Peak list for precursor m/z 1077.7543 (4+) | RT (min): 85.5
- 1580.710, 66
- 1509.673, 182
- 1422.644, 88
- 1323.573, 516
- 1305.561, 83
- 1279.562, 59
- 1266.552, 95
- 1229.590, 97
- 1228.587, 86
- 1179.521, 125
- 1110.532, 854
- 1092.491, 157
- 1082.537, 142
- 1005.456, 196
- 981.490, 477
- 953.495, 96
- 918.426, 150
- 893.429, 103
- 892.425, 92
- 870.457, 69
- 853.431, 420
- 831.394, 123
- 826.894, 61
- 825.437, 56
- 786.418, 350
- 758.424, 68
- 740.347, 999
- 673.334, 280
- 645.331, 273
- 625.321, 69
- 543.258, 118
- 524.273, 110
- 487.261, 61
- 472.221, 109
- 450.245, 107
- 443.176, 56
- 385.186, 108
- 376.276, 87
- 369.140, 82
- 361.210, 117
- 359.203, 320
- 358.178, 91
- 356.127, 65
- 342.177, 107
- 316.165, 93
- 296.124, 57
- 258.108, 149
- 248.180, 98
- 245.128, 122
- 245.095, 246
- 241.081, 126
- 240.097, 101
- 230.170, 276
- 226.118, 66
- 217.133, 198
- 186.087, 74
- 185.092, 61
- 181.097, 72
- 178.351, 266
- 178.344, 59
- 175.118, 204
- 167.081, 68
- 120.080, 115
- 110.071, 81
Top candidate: (+229.16)-MYTDIQEPM(+15.99)LNAAQEQFGGNPFASVGSSSSSGEGTQPSR
Certainty: 0.90
Alternative assignments: n/a
Chemical formula: C178[13C]4H280N49[15N]O67S2; Backbone bonds with an ion: 21 of 38; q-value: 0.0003; Residues whose order the peaks leave open: P8-F22, G32-E33, G34-T35, P37-S38
Peak annotations:
- y1, 175.118
- y3, 359.203
- y4, 487.261
- y6, 645.331
- y8, 831.394
- y9, 918.426
- y10, 1005.456
- y11, 1092.491
- y12, 1179.521
- y13, 1266.552
- y14, 1323.573
- y15, 1422.644
- y16, 1509.673
- y17, 1580.710
- b1, 361.210
- b2, 524.273
- b3, 625.321
- b4, 740.347
- b5, 853.431
- b6, 981.490
- b7, 1110.532
- y3-NH3, 342.177
- y14-H2O, 1305.561
- a5, 825.437
- a6, 953.495
- a7, 1082.537
- internal PS-H2O, 167.081
- internal PS, 185.092
- internal NA, 186.087
- internal PF-CO, 217.133
- internal QP, 226.118
- internal QE-H2O, 240.097
- internal PM(+15.99), 245.095
- internal PF, 245.128
- internal QE, 258.108
- internal PFA, 316.165
- internal PM(+15.99)L, 358.178
- internal PM(+15.99)LN, 472.221
- internal PM(+15.99)LNA, 543.258
- imm. F, 120.080
- tag ion, 230.170
Likely co-fragmented peptide: (+229.16)-QGEELPSEELQESQGLLHPQEVQVLEEQGQQEAGFR, charge 4, m/z 1077.03; its peaks: y4 450.245, b4 673.334, b5 786.418, y8 892.425, b9 1228.587

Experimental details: Organisms in this study: Homo sapiens and Mus musculus. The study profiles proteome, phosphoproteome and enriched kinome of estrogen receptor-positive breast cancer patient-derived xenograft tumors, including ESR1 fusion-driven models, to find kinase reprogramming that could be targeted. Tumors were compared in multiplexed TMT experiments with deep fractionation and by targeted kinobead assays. Sample conditions: material: patient-derived xenograft tumor; clinical group: ER-positive breast cancer; fraction: 04. The sample was digested using trypsin. Instrument: LTQ Orbitrap; fragmentation: HCD.